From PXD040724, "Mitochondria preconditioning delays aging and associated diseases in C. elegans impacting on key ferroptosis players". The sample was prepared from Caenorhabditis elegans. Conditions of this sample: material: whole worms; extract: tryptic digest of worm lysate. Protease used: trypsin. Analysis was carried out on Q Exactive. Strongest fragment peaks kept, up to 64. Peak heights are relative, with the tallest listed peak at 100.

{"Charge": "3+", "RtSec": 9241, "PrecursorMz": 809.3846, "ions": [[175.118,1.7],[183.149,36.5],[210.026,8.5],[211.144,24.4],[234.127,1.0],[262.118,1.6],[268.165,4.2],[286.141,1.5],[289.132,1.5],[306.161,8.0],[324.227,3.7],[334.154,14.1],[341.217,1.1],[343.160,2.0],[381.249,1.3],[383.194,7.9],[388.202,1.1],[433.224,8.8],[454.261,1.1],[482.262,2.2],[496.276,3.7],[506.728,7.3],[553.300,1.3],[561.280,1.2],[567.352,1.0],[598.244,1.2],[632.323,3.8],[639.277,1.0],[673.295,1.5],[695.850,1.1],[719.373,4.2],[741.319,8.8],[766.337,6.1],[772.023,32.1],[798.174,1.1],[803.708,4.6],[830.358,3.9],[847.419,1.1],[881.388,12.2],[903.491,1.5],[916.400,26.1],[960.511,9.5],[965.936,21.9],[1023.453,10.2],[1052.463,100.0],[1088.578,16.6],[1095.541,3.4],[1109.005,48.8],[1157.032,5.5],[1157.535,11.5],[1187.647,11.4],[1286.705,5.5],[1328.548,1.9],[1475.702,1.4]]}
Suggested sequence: LPIGDVATQWFADRDMFC(cam)AGR [99%]
PTMs: carbamidomethylation on C18 | Molecular formula: C107H160N30O31S2 | Monoisotopic mass: 2425.1307 Da | Precursor error: +0.5 ppm | Protein: T-complex protein 1 subunit eta (cct-7, Q9TZS5) | Protein positions: 291-311
Fragment assignments:
175.12,y1
183.15,a2
211.14,b2
268.17,PIG internal
286.14,IGD internal
324.23,b3
343.16,GDVA internal
381.25,b4
383.19,PIGD internal
482.26,PIGDV internal
496.28,b5
506.73,y8^2+
553.30,PIGDVA internal
673.30,y11^2+
741.32,y6
766.34,y12^2+
803.71,precursor-NH3^3+
830.36,y13^2+
916.40,y15^2+
965.94,y16^2+
1023.45,y17^2+
1157.03,y20^2+
1157.54,y20^2+ isotope
1328.55,y11-NH3